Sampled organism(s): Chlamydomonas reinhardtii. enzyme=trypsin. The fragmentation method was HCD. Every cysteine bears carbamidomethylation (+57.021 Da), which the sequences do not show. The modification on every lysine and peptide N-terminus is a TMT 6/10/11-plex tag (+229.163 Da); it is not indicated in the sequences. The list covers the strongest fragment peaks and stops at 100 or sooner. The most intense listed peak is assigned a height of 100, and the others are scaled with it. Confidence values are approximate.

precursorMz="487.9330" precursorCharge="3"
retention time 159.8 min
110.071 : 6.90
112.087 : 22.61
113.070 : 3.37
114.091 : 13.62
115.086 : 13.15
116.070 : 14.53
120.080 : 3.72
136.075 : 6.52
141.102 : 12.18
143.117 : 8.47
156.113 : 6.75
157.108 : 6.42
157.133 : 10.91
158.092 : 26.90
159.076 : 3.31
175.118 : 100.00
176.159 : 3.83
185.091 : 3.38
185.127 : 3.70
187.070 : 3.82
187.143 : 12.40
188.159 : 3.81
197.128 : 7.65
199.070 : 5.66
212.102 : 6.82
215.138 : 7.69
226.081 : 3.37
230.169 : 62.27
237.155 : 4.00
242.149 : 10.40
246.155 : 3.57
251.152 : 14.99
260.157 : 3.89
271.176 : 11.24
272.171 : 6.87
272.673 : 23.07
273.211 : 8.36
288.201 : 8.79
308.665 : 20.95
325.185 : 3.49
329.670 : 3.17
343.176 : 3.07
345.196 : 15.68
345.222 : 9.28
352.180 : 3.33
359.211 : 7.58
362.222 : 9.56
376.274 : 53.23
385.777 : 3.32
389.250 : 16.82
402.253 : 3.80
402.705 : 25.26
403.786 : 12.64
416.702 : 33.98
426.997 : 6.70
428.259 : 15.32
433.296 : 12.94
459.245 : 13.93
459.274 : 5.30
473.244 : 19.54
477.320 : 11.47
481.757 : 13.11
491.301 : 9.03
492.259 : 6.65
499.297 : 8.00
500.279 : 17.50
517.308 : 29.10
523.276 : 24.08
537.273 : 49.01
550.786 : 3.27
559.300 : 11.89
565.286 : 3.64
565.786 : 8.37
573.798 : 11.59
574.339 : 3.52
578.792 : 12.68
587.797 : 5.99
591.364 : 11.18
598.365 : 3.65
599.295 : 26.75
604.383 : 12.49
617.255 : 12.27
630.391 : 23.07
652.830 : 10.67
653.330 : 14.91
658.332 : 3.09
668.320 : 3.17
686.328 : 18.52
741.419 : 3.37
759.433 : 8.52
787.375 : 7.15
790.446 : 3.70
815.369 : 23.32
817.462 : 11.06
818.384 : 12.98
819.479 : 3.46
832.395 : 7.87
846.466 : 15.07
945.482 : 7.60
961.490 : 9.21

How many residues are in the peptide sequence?
It contains 10 residues.

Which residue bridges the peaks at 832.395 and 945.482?
Delta = 113.087; match: leucine or isoleucine (L/I) (residue mass 113.084).

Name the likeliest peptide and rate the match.
DRDSELQTLR [99%]

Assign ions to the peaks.
175.118 [y1]; 230.169 [intact tag]; 537.273 [b7(2+)]; 416.702 [b5(2+)]; 517.308 [y4]; 158.092 [y1-NH3]; 599.295 [b3-NH3]; 815.369 [b5-NH3]; 630.391 [y5]; 112.087 [immonium R-NH3]; 308.665 [b3(2+)]; 473.244 [b6(2+)]; 686.328 [b4-NH3]; 500.279 [y4-NH3]; 389.250 [y3]; 345.196 [b1]; 846.466 [y7]; 251.152 [b2(2+)]; 578.792 [b8-H2O(2+)]; 187.143 [internal-TL-CO]; 559.300 [y9(2+)]; 271.176 [y2-NH3]; 242.149 [b2-H2O(2+)]; 961.490 [y8]; 288.201 [y2]; 759.433 [y6]; 499.297 [y4-H2O]; 832.395 [b5]; 215.138 [internal-TL]; 197.128 [internal-TL-H2O]; 945.482 [b6]; 157.108 [y1-H2O]; 587.797 [b8(2+)]; 741.419 [y6-H2O]; 352.180 [b4(2+)]; 550.786 [y9-NH3(2+)]; 343.176 [b4-H2O(2+)]

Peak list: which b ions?
b1, b2, b3, b4, b5, b6, b7 and b8.